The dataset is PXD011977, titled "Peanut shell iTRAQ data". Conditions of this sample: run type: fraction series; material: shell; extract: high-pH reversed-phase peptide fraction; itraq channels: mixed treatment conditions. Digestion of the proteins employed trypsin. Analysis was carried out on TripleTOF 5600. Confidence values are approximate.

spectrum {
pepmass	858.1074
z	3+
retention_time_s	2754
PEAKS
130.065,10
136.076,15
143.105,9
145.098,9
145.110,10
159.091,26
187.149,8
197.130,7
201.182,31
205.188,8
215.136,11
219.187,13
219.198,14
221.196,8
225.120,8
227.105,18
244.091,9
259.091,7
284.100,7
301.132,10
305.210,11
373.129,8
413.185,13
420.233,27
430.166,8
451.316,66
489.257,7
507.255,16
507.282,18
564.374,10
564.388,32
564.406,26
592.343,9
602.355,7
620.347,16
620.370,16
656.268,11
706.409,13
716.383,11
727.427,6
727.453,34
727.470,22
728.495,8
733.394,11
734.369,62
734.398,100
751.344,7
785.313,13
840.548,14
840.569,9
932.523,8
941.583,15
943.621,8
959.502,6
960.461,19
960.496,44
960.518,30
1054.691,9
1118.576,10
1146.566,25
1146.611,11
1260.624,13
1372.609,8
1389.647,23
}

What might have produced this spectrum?
[iTRAQ8plex]-DSLNPEWNEELTLYIK[iTRAQ8plex]
Confidence in the match: secure

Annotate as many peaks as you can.
immonium Y at 136.076 | immonium W at 159.091 | internal-PE at 227.105 | internal-NE at 244.091 | internal-EE at 259.091 | internal-WN at 301.132 | whole tag at 305.210 | internal-PEW at 413.185 | b(1)+ at 420.233 | y(1)+ at 451.316 | b(2)-H2O+ at 489.257 | b(2)+ at 507.282 | y(2)+ at 564.406 | b(3)-H2O+ at 602.355 | b(3)+ at 620.347 | internal-PEWNE at 656.268 | b(4)-H2O+ at 716.383 | y(3)+ at 727.470 | b(4)+ at 734.398 | internal-PEWNEE at 785.313 | y(4)+ at 840.548 | y(5)+ at 941.583 | b(6)+ at 960.496 | y(6)+ at 1054.691 | a(7)+ at 1118.576 | b(7)+ at 1146.566 | b(8)+ at 1260.624 | b(9)-NH3+ at 1372.609 | b(9)+ at 1389.647

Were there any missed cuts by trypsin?
Count: 0.

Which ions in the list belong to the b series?
b1, b2, b3, b4, b6, b7, b8 and b9.